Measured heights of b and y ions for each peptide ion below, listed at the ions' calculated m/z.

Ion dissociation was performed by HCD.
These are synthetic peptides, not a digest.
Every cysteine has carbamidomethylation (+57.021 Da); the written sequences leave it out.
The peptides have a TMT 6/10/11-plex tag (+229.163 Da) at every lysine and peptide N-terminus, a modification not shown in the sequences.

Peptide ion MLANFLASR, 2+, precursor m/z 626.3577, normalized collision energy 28
175.1190(859) <y1>
262.1510(130) <y2>
361.2107(999) <b1>
474.2948(370) <b2>
545.3318(220) <b3>
593.3406(80) <y5>
659.3748(350) <b4>
707.3835(110) <y6>
778.4206(310) <y7>
806.4432(360) <b5>
891.5047(420) <y8>
919.5273(290) <b6>
990.5644(260) <b7>
1077.5964(200) <b8>

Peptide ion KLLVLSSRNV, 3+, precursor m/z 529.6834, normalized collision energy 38
118.0863(30) <y1>
232.1292(50) <y2>
294.2177(400) <b1^2>
350.7597(629) <b2^2>
388.2303(20) <y3>
407.3018(999) <b3^2>
456.8360(709) <b4^2>
475.2623(30) <y4>
513.3780(480) <b5^2>
556.8940(310) <b6^2>
562.2944(210) <y5>
587.4281(50) <b1>
600.4100(160) <b7^2>
675.3784(370) <y6>
678.4606(20) <b8^2>
774.4468(290) <y7>
813.5963(20) <b3>
887.5309(150) <y8>
912.6647(20) <b4>
1000.6149(110) <y9>

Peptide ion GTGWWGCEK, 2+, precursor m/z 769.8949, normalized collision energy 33
287.1917(440) <b1>
376.2757(939) <y1>
388.2393(440) <b2>
445.2608(559) <b3>
454.7285(20) <y5^2>
505.3183(300) <y2>
631.3401(769) <b4>
665.3490(260) <y3>
722.3704(999) <y4>
817.4194(340) <b5>
874.4409(130) <b6>
908.4498(529) <y5>
1034.4716(100) <b7>
1094.5291(100) <y6>
1151.5505(170) <y7>
1163.5142(150) <b8>
1252.5983(80) <y8>

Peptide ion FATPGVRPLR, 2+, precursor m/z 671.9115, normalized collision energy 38
175.1190(689) <y1>
377.2386(919) <b1>
385.2558(699) <y3>
397.7534(60) <y7^2>
448.2757(839) <b2>
479.7872(699) <b7^2>
549.3234(999) <b3>
584.8557(220) <b9^2>
703.3976(330) <b5>
794.4995(430) <y7>
802.4661(230) <b6>
895.5472(130) <y8>
958.5671(210) <b7>
966.5844(260) <y9>

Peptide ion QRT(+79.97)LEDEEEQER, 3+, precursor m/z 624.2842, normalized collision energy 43
175.1190(999) <y1>
257.6686(390) <b2^2>
304.1616(140) <y2>
348.1756(140) <b3^2>
358.2288(260) <b1>
404.7176(10) <b4^2>
432.2201(350) <y3>
469.2389(80) <b5^2>
514.3299(30) <b2>
526.7524(70) <b6^2>
561.2627(320) <y4>
591.2737(60) <b7^2>
655.7950(20) <b8^2>
690.3053(220) <y5>
784.3456(20) <b10^2>
819.3479(320) <y6>
934.3748(190) <y7>
1063.4175(110) <y8>
1176.5015(90) <y9>

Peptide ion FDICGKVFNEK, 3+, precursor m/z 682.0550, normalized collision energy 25
376.2757(250) <y1>
377.2386(120) <b1>
492.2656(559) <b2>
505.3183(60) <y2>
590.3334(220) <b6^2>
605.3496(100) <b3>
611.8817(70) <y6^2>
619.3613(130) <y3>
639.8677(450) <b7^2>
640.3923(300) <y7^2>
713.4019(210) <b8^2>
720.4077(210) <y8^2>
766.4297(220) <y4>
770.4233(140) <b9^2>
776.9497(999) <y9^2>
834.4632(350) <y10^2>
834.9446(410) <b10^2>
865.4981(140) <y5>

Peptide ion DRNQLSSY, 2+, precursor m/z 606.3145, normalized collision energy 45
182.0812(999) <y1>
269.1132(546) <y2>
345.1971(381) <b1>
356.1452(31) <y3>
372.2035(762) <b4^2>
428.7455(258) <b5^2>
472.2616(258) <b6^2>
501.2982(144) <b2>
515.7776(185) <b7^2>
615.3412(525) <b3>
743.3998(175) <b4>
856.4838(31) <b5>
867.4319(196) <y7>
943.5159(31) <b6>

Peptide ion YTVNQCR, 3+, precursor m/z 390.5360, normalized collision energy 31
175.1190(310) <y1>
335.1496(120) <y2>
463.2082(270) <y3>
494.2812(869) <b2>
577.2511(999) <y4>
593.3496(40) <b3>
676.3195(210) <y5>

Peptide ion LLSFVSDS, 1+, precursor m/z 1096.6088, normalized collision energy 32
308.1089(10) <y3>
343.2543(689) <b1>
456.3383(679) <b2>
543.3704(819) <b3>
690.4388(999) <b4>
754.3618(10) <y7>
789.5072(759) <b5>
876.5392(240) <b6>
991.5662(689) <b7>

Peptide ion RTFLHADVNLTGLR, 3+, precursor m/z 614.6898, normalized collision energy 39
175.1190(549) <y1>
244.1631(50) <b2^2>
288.2030(30) <y2>
317.6974(80) <b3^2>
345.2245(80) <y3>
374.2394(90) <b4^2>
386.2713(50) <b1>
442.7688(440) <b5^2>
446.2722(140) <y4>
478.2874(130) <b6^2>
535.8008(999) <b7^2>
548.2989(100) <y10^2>
559.3562(120) <y5>
585.3351(120) <b8^2>
634.3874(90) <b3>
642.3565(430) <b9^2>
673.3992(250) <y6>
698.8986(50) <b10^2>
747.4715(180) <b4>
749.4224(20) <b11^2>
772.4676(370) <y7>
777.9331(30) <b12^2>
834.4752(60) <b13^2>
887.4945(270) <y8>
958.5316(300) <y9>
1070.5945(20) <b7>
1095.5906(50) <y10>